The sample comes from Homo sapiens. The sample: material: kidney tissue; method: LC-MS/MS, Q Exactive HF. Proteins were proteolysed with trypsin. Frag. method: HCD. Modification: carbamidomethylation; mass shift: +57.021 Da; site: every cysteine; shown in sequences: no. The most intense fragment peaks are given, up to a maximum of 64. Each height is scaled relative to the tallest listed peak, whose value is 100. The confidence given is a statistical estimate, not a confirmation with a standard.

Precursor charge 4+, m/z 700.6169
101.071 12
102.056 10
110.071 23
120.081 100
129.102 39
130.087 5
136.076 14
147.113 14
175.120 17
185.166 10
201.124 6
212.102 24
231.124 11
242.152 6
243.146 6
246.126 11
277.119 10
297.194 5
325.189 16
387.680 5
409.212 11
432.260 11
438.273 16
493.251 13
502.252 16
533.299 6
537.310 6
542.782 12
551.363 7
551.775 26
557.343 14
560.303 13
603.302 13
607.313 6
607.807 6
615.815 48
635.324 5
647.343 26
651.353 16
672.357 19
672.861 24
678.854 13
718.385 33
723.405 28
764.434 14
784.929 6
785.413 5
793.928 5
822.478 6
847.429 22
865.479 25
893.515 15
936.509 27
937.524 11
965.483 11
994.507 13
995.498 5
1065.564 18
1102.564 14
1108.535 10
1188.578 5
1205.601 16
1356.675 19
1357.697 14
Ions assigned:
147.113,y1 +K
409.212,y3 +FD
537.310,y4 +K
651.353,y5 +N
764.434,y6 +I
865.479,y7 +T
936.509,y8 +A
1065.564,y9 +E
635.324,y11 2+ +GF
1356.675,y12 +S
678.854,y12 2+
784.929,y14 2+ +LV
502.252,b9 2+
1102.564,b10 +V
551.775,b10 2+
615.815,b11 2+ +Q
672.357,b12 2+ +L
793.928,b15 2+ +VSG
129.102,y1-H2O
130.087,y1-NH3
493.251,b9-H2O 2+
542.782,b10-H2O 2+
607.313,b11-NH3 2+
785.413,b15-NH3 2+
201.124,int(TV)
242.152,int(QL)
243.146,int(NK)
277.119,int(FE)
101.071,imm(Q)
102.056,imm(E)
110.071,imm(H)
120.081,imm(F)
672.861,b12 2+ iso1
First choice: KHLAEHADTVQLVSGFEATINKFDK with an M+1 precursor (0.90)
Molecular formula: C125H196N34O39
Calculated mass: 2797.4399 Da
Bonds covered: 15 of 24
Protein match: Gamma-tubulin complex component 2 (TUBGCP2, Q9BSJ2)
Species: Homo sapiens
Measured neutral mass: 2798.438 Da (M+1 peak)